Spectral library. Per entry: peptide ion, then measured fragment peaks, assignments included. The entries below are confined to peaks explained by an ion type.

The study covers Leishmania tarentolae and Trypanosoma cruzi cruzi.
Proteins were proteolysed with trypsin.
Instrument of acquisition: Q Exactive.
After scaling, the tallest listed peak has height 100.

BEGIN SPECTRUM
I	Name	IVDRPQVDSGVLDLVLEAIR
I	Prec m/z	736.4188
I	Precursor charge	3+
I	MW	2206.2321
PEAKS
* 175.119 : 31 y1
* 185.164 : 35 a2
* 201.123 : 11 int(LD-CO)
* 213.159 : 24 b2
* 226.118 : 6 int(PQ)
* 229.117 : 17 int(LD)
* 288.202 : 15 y2
* 314.170 : 6 int(LEA)
* 328.186 : 8 b3
* 342.201 : 13 int(LDL)
* 359.154 : 6 int(VDSG)
* 359.239 : 30 y3
* 484.287 : 8 b4
* 488.282 : 47 y4
* 601.366 : 100 y5
* 700.434 : 80 y6
* 709.394 : 7 b6
* 808.465 : 11 b7
* 813.517 : 36 y7
* 923.492 : 20 b8
* 928.544 : 71 y8
* 1010.522 : 6 b9
* 1041.628 : 45 y9
* 1067.546 : 65 b10
* 1138.618 : 17 a11
* 1166.613 : 44 b11
* 1394.729 : 23 b13
END SPECTRUM
Conf.: 0.99

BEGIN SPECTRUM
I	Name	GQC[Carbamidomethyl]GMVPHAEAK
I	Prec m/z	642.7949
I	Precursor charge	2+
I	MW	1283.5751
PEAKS
* 129.102 : 11 y1-H2O
* 130.086 : 13 y1-NH3
* 133.043 : 24 C(cam) immonium
* 169.060 : 37 b2-NH3
* 186.087 : 44 b2
* 218.148 : 12 y2
* 235.119 : 20 int(PH)
* 329.091 : 11 b3-NH3
* 346.119 : 13 b3
* 349.099 : 37 int(C[Carbamidomethyl]GM)
* 418.229 : 14 y4
* 435.197 : 22 int(PHAE)
* 550.248 : 13 y10^2
* 652.340 : 100 y6
* 751.408 : 23 y7
* 939.461 : 33 y9
* 1099.492 : 38 y10
END SPECTRUM
Conf.: 0.99

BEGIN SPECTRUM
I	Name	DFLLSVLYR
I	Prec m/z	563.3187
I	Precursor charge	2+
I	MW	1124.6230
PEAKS
* 86.097 : 84 L/I immonium
* 120.082 : 21 F immonium
* 175.119 : 18 y1
* 235.107 : 94 a2
* 263.102 : 100 b2
* 321.158 : 11 y2-NH3
* 376.183 : 22 b3
* 637.367 : 64 y5
* 750.449 : 45 y6
* 863.534 : 21 y7
END SPECTRUM
Conf.: 0.99

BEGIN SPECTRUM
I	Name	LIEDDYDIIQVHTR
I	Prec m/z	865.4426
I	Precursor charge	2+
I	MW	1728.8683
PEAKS
* 175.119 : 19 y1
* 199.180 : 100 a2
* 227.174 : 54 b2
* 276.166 : 26 y2
* 394.123 : 12 int(DDY)
* 413.225 : 52 y3
* 512.293 : 39 y4
* 586.270 : 13 b5
* 640.350 : 71 y5
* 752.357 : 18 y12^2
* 753.438 : 66 y6
* 981.550 : 60 y8
* 1144.610 : 37 y9
* 1259.644 : 28 y10
* 1374.659 : 54 y11
* 1485.695 : 25 y12-H2O
* 1503.699 : 90 y12
END SPECTRUM
Conf.: 0.99

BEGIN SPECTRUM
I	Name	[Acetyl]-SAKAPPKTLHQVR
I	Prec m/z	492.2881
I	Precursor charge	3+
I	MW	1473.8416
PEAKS
* 175.119 : 31 y1
* 226.155 : 25 int(PK)
* 270.155 : 30 y4^2
* 400.219 : 38 b4
* 489.796 : 30 y8^2
* 538.322 : 100 y9^2
* 539.302 : 51 y4
* 573.838 : 28 y10^2
* 652.388 : 35 y5
END SPECTRUM
Conf.: 0.99